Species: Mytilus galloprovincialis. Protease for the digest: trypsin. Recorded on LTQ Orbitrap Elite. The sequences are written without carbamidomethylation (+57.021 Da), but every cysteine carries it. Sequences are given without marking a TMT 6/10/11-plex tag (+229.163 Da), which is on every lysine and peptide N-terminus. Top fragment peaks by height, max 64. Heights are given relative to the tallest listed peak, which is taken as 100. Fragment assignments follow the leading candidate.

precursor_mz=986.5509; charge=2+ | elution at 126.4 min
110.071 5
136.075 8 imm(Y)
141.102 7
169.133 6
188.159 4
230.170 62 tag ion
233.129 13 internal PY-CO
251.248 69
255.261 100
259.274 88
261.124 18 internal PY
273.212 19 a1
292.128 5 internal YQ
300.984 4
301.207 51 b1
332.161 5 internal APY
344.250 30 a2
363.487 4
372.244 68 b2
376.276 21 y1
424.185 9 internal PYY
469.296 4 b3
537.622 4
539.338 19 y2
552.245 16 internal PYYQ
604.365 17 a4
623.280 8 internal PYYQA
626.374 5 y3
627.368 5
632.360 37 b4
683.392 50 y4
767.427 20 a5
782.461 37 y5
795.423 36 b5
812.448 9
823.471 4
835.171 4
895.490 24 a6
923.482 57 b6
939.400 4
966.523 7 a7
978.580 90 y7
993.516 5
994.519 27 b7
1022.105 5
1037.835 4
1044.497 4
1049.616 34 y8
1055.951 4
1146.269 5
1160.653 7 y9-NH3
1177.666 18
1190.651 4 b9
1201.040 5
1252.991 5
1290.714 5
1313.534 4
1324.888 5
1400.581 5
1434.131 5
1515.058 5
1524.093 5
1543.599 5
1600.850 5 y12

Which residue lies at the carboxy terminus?
Lysine, K.

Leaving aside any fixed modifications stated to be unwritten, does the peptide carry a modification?
No, there is none to report.

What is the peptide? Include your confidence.
AAPYYQAPVVGSYK - high

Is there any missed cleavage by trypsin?
None.